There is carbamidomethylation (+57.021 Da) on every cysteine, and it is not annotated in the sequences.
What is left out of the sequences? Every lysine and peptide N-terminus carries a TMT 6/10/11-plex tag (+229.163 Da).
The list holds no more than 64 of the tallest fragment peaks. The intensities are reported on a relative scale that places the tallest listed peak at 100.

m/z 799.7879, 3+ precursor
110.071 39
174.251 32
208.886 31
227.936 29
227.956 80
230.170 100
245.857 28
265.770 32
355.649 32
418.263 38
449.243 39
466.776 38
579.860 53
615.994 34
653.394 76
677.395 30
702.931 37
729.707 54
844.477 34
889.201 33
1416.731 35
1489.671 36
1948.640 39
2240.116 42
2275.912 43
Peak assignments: 466.776 b4++, 579.860 b6++, 653.394 b7++, 702.931 b8++, 230.170 whole tag
Shortlist:
1) TDKEIIFVAEQDSSK (prob. 0.90)
Modified residues: only the fixed ones
Chemical formula: C98[13C]12H180N21[15N]3O34
Mass error: +0.5 ppm
Taxon: Drosophila melanogaster
Measured neutral mass: 2396.342 Da
Order not shown by the fragments: T1-E4, A9-K15

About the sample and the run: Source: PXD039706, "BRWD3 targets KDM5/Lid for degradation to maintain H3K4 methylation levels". The sample is from Drosophila melanogaster. Sample details: material: embryos; time: 18-24 h after egg laying; extract: anti-HA immunoprecipitation; mixed conditions: BRWD3-HA IP and Oregon-R control IP, 3 replicates each. Digestion enzyme: trypsin. Tandem mass spectra were obtained on Orbitrap Fusion by means of HCD fragmentation.